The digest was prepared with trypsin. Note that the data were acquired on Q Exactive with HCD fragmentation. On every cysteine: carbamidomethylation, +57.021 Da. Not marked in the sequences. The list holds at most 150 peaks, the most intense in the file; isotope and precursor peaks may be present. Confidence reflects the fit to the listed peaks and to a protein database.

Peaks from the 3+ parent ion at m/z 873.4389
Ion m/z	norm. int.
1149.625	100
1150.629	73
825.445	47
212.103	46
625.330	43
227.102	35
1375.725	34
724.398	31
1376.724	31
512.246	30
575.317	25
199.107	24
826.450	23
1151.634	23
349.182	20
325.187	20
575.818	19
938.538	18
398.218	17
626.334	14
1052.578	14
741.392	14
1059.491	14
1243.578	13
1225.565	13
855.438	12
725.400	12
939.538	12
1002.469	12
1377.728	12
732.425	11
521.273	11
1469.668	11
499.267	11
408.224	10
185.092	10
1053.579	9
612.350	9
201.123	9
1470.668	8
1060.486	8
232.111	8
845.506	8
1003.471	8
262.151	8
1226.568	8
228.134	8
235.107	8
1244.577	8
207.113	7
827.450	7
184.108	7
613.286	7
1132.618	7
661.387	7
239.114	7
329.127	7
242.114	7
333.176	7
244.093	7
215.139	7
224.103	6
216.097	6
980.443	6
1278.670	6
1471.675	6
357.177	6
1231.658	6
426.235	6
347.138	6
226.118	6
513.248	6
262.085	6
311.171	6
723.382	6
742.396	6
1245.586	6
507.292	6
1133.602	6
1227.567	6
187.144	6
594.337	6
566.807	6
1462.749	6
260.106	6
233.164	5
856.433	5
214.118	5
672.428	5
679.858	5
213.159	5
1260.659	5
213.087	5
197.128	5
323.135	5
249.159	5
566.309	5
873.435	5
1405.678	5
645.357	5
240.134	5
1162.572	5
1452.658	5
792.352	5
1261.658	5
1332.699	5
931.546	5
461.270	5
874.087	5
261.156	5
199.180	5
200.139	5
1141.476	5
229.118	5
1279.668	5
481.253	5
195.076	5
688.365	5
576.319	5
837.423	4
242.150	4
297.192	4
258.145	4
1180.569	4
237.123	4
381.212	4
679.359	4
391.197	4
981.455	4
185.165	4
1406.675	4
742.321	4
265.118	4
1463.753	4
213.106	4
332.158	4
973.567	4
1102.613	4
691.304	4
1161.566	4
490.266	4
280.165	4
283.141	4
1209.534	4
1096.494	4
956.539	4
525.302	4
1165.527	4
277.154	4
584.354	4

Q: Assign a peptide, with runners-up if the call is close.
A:
- FLHTLENM[+15.9949]GPSPEPNLTVLYSSR (confident)

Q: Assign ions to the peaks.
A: y2 (262.151), y3 (349.182), y4 (512.246), y5 (625.330), y6 (724.398), y7 (825.445), y8 (938.538), y9 (1052.578), y10 (1149.625), y10^2 (575.317), y11 (1278.670), y12 (1375.725), y12^2 (688.365), y13 (1462.749), b2 (261.156), b3 (398.218), b4 (499.267), b5 (612.350), b6 (741.392), b7 (855.438), b8 (1002.469), b9 (1059.491), b11 (1243.578), b13 (1469.668), y3-NH3 (332.158), y10-H2O^2 (566.309), y10-NH3^2 (566.807), y11-H2O (1260.659), y12-H2O^2 (679.359), b4-H2O (481.253), b5-H2O (594.337), b6-H2O (723.382), b7-H2O (837.423), b11-H2O (1225.565), b11-H2O^2 (613.286), b13-CH4SO (1405.678), b13-NH3 (1452.658), a2 (233.164), a5 (584.354), precursor^3 (873.435), internal-PN-CO (184.108), internal-PS (185.092), internal-VL-CO (185.165), internal-TL-CO (187.144), internal-TL-H2O (197.128), internal-PE-CO (199.107), internal-NL-CO (200.139), internal-TV (201.123), internal-PN (212.103), internal-VL (213.159), internal-TL (215.139), internal-EN-CO (216.097), internal-GPS-H2O (224.103), internal-PE (227.102), internal-NL (228.134), internal-HT (239.114), internal-GPS (242.114), internal-EN (244.093), internal-LY-CO (249.159), internal-NM[+15.9949] (262.085), internal-LY (277.154), internal-PNL (325.187), internal-LEN (357.177), internal-PNLT (426.235), internal-PNLTV (525.302), internal-PN+i (213.106), y4+i (513.248), y10^2+i (575.818), y10^2+2i (576.319), y5+i (626.334), y12-H2O^2+i (679.858), y6+i (725.400), b6+i (742.396), y7+i (826.450), y7+2i (827.450), y8+i (939.538), b8+i (1003.471), y9+i (1053.579), b9+i (1060.486), y10+i (1150.629), y10+2i (1151.634), b11-H2O+i (1226.568), b11-H2O+2i (1227.567), b11+i (1244.577), b11+2i (1245.586), y11-H2O+i (1261.658), y11+i (1279.668), y12+i (1376.724), y12+2i (1377.728), b13-CH4SO+i (1406.675), y13+i (1463.753), b13+i (1470.668), b13+2i (1471.675)

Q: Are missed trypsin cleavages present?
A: None were missed.

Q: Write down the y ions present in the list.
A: y2, y3, y4, y5, y6, y7, y8, y9, y10, y11, y12 and y13.